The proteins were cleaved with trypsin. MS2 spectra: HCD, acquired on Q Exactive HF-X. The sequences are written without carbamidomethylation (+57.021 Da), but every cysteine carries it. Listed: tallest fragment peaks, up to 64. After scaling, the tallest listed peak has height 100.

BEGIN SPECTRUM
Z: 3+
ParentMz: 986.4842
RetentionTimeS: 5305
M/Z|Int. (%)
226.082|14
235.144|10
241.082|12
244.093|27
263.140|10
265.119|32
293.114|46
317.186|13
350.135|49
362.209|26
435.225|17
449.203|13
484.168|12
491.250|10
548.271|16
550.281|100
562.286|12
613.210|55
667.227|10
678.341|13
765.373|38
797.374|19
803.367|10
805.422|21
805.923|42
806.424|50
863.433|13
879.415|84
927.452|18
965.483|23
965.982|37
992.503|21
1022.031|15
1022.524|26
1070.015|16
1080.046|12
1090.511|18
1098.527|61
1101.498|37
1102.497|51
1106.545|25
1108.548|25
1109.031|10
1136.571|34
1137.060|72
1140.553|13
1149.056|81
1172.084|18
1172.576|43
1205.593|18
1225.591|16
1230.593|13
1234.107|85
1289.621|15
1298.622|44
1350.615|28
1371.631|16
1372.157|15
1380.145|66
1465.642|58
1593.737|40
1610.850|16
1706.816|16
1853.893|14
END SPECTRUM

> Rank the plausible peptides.
VVYEGLTGGLDFLKDDENINSQPFMR
Confidence: 0.99

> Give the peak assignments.
y4 (550.281), y22 2+ (1234.107), y7 (879.415), y20 2+ (1149.056), y24 2+ (1380.145), y19 2+ (1098.527), y12 (1465.642), internal-YEG (350.135), internal-YE (293.114), y23 2+ (1298.622), y13 (1593.737), y6 (765.373), internal-YE-CO (265.119), y11 (1350.615), internal-EN (244.093), b3 (362.209), y9 (1106.545), y8 (992.503), y13 2+ (797.374), y15 2+ (927.452), y21 2+ (1205.593), y14 (1706.816), y24-NH3 2+ (1371.631), y18 2+ (1070.015), y22-NH3 2+ (1225.591), b5 (548.271), y23-H2O 2+ (1289.621), y15 (1853.893), internal-EN-H2O (226.082), y5 (678.341), internal-VYEG (449.203), b21 2+ (1140.553), b4 (491.250), internal-VY (263.140), internal-VY-CO (235.144)